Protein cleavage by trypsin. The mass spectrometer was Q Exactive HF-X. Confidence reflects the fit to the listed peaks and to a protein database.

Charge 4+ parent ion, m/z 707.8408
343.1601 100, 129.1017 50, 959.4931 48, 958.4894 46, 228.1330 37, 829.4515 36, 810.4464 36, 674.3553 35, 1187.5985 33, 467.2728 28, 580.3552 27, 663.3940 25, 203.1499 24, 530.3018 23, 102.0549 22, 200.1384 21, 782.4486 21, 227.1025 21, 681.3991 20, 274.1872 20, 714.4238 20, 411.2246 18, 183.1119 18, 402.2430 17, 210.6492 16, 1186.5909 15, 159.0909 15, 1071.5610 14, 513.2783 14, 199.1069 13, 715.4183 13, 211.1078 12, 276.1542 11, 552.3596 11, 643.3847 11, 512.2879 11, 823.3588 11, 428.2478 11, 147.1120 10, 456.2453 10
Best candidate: ARPAALTEPEFYWQHNQDPMAVEK
ID confidence: probable
Modified residues: none
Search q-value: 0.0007
Neutral mass: 2827.334 Da
Order not shown by the fragments: A1-A5, P9-F11, Y12-D18, P19-V22
Peak identities: immonium E (102.0549), y1-H2O (129.1017), y1 (147.1120), immonium W (159.0909), y2 (276.1542), y4-H2O (428.2478), b5 (467.2728), a6 (552.3596), b6 (580.3552), b7-H2O (663.3940), y6 (674.3553), b7 (681.3991), a8 (782.4486), b8 (810.4464), y13(2+) (823.3588)